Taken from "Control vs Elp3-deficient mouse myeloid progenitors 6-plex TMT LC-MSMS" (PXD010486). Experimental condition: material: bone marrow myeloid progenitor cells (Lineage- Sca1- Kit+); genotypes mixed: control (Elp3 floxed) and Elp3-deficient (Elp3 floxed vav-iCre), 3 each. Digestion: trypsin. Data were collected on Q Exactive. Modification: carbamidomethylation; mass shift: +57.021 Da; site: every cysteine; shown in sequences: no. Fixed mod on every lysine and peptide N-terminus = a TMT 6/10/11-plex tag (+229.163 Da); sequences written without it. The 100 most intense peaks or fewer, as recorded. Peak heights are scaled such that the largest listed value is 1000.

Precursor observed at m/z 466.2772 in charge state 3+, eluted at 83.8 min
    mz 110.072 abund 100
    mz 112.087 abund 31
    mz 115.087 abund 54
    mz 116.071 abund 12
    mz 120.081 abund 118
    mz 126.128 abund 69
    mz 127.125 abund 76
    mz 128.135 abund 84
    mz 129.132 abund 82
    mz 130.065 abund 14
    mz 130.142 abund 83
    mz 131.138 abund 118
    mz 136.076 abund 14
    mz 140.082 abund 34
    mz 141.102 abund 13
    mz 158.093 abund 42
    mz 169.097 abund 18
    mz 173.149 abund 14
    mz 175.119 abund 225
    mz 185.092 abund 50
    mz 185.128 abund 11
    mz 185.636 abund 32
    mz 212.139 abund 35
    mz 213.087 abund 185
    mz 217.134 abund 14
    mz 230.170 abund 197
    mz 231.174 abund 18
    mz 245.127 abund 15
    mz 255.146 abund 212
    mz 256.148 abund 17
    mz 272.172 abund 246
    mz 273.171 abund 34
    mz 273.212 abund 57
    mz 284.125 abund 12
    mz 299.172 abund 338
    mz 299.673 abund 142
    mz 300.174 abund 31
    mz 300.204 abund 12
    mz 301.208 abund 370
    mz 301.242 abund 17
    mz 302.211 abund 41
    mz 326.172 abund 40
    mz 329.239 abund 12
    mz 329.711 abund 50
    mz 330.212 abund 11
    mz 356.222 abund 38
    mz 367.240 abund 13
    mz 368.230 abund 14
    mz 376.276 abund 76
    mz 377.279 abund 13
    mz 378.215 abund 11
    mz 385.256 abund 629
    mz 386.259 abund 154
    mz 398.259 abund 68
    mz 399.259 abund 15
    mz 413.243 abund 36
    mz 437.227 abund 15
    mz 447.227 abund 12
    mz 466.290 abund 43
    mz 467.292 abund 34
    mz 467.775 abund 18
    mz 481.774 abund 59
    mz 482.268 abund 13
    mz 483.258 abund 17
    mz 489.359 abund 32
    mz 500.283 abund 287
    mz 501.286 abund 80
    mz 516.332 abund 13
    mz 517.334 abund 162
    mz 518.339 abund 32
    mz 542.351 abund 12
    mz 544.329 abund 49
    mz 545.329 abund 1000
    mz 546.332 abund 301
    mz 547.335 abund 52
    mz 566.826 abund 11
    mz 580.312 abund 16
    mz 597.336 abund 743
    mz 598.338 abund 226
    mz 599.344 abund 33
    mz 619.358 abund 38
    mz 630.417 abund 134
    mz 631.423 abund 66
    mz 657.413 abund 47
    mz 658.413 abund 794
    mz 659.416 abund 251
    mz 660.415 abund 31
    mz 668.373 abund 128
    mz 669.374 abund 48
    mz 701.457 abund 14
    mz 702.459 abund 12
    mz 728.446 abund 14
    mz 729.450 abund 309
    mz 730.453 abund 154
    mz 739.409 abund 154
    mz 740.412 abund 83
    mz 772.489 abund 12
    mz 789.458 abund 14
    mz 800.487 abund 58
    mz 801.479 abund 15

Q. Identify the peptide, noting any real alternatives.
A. APFLAAPDIPR
Estimated probability: 99%
Lower-ranked matches: none close

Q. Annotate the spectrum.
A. 112.087 [imm R-NH3], 120.081 [imm F], 126.128 [reporter ion], 127.125 [reporter ion], 128.135 [reporter ion], 129.132 [reporter ion], 130.142 [reporter ion], 131.138 [reporter ion], 141.102 [int AP-CO], 158.093 [y1-NH3], 169.097 [int AP], 175.119 [y1], 185.092 [int PD-CO], 185.128 [int LA], 213.087 [int PD], 217.134 [int PF-CO], 230.170 [cleaved tag], 231.174 [cleaved tag+i], 245.127 [int PF], 255.146 [y2-NH3], 256.148 [y2-NH3+i], 272.172 [y2], 273.212 [a1], 284.125 [int APD], 299.172 [y5^2], 299.673 [y5^2+i], 300.174 [y5^2+2i], 301.208 [b1], 302.211 [b1+i], 326.172 [int PDI], 368.230 [y3-NH3], 385.256 [y3], 386.259 [y3+i], 398.259 [b2], 399.259 [b2+i], 482.268 [y4-H2O], 483.258 [y4-NH3], 500.283 [y4], 501.286 [y4+i], 517.334 [a3], 518.339 [a3+i], 545.329 [b3], 546.332 [b3+i], 547.335 [b3+2i], 580.312 [y5-NH3], 597.336 [y5], 598.338 [y5+i], 599.344 [y5+2i], 630.417 [a4], 631.423 [a4+i], 658.413 [b4], 659.416 [b4+i], 660.415 [b4+2i], 668.373 [y6], 669.374 [y6+i], 701.457 [a5], 702.459 [a5+i], 729.450 [b5], 730.453 [b5+i], 739.409 [y7], 740.412 [y7+i], 772.489 [a6], 800.487 [b6]

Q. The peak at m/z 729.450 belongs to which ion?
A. Peak m/z 729.450 -> b5: the first 5 residues (APFLA), charge 1+.

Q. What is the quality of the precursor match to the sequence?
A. The error is +1.5 ppm relative to the theoretical m/z of 466.2765.